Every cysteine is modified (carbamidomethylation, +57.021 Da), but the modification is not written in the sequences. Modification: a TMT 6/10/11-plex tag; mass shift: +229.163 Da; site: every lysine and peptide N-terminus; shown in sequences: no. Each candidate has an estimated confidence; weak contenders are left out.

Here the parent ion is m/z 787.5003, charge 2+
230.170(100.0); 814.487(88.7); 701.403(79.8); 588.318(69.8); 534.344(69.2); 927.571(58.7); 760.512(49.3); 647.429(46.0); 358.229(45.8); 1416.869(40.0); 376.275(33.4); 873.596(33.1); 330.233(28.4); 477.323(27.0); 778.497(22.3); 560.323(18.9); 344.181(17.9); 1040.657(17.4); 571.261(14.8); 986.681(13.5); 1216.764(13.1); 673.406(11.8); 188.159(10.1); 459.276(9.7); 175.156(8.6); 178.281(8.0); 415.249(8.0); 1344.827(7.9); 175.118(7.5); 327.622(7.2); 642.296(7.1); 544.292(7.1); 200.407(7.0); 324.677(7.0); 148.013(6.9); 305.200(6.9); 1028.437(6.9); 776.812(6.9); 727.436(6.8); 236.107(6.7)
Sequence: QTELLLLGTK
ID confidence: 0.99
PTMs: only the fixed ones
Chemical formula: C66[13C]8H130N14[15N]2O20
Share of listed intensity explained: 82%
Cleavages seen: 9 of 9
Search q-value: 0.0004
Protein's organism: Mus musculus
Observed mass: 1572.986 Da
Order taken from the database: none
Annotation: intact tag at 230.170, b5 at 814.487, b4 at 701.403, b3 at 588.318, y3 at 534.344, b6 at 927.571, y5 at 760.512, y4 at 647.429, b1 at 358.229, y1 at 376.275, y6 at 873.596, a1 at 330.233, y2 at 477.323, precursor-H2O++ at 778.497, a3 at 560.323, internal TEL at 344.181, b7 at 1040.657, y7 at 986.681, y9 at 1216.764, a4 at 673.406, b2 at 459.276

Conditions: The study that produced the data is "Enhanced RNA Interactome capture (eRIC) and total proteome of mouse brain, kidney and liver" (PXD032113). Material from Mus musculus was analysed. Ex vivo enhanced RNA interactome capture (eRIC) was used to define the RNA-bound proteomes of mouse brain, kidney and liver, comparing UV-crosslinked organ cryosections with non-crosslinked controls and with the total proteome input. Conditions of this sample: strain: C57BL/6J; genotype: wild type. Digest: trypsin. Measured on Orbitrap Fusion Lumos.